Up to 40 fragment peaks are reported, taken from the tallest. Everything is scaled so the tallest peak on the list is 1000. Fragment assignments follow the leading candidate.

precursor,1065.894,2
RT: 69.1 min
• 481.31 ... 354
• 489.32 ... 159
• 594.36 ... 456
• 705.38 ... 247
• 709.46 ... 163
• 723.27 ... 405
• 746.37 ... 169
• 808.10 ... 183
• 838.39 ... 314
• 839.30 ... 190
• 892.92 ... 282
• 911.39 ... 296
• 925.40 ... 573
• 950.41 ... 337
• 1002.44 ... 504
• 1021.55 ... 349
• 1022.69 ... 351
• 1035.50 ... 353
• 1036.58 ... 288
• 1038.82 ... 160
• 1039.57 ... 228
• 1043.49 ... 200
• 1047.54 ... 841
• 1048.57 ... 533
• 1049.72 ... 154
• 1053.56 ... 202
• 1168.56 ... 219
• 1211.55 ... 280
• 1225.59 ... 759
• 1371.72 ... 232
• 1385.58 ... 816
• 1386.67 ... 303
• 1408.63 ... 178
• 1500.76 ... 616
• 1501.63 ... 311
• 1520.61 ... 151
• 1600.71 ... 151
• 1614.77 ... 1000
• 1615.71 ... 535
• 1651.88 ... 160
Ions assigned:
| m/z | ion |
|---|---|
| 481.31 | y3 |
| 489.32 | a5 |
| 594.36 | y4 |
| 705.38 | y5-18 |
| 723.27 | y5 |
| 746.37 | b7 |
| 808.10 | y13^2 |
| 838.39 | y6 |
| 839.30 | y6 isotope |
| 892.92 | y15^2 |
| 925.40 | y7 |
| 950.41 | y16^2 |
| 1035.50 | y8-18 |
| 1036.58 | y8-18 isotope |
| 1053.56 | y8 |
| 1168.56 | y9 |
| 1225.59 | y10 |
| 1385.58 | y11 |
| 1386.67 | y11 isotope |
| 1408.63 | b13 |
| 1500.76 | y12 |
| 1501.63 | y12 isotope |
| 1520.61 | b14-17 |
| 1614.77 | y13 |
| 1615.71 | y13 isotope |
Proposed sequence: AC[Carbamidomethyl]DGINDC[Carbamidomethyl]GDQSDELC[Propionamide]C[Carbamidomethyl]K (75%)
Precursor neutral mass: 2129.773 Da

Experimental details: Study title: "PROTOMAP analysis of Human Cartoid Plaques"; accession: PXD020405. The biological material was derived from Homo sapiens. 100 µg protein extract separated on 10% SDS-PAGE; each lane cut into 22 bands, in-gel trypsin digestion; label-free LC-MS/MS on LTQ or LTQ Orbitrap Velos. Sample conditions: material: carotid atherosclerotic plaque tissue; clinical group: carotid atherosclerosis; method: SDS-PAGE in-gel tryptic digest, label-free LC-MS/MS; fraction: gel band 11. Proteins were subjected to digestion with trypsin. Fragmentation was done with CID. Fragment m/z values are accurate only to about 0.5.